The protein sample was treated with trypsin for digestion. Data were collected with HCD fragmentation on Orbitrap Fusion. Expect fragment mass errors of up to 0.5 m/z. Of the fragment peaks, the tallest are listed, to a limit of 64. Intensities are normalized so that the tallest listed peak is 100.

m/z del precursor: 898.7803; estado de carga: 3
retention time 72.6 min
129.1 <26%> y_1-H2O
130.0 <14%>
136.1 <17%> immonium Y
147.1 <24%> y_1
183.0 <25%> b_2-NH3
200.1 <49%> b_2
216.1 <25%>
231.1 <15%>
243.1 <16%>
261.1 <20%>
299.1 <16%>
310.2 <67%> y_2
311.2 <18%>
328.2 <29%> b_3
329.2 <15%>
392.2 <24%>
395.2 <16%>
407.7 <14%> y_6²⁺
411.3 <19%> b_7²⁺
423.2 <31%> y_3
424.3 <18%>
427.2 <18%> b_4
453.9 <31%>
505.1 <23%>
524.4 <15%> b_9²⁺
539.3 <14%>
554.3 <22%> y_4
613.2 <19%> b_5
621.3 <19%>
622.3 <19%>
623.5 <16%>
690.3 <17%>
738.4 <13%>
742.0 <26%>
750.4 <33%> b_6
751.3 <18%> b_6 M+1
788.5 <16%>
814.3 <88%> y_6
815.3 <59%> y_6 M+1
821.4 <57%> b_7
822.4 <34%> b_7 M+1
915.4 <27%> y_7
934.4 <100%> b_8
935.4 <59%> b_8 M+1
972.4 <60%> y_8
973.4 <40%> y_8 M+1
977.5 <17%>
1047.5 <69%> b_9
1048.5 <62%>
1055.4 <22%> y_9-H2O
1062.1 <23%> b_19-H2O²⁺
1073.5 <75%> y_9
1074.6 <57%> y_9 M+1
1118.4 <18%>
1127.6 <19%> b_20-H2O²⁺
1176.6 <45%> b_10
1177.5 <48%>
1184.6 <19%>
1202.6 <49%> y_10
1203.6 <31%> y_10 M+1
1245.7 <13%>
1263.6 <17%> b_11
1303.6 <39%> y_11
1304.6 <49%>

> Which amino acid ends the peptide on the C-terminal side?
Lysine (K).

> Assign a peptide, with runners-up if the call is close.
AQQVWHAIIESQTETGTPYMLYK, 0.99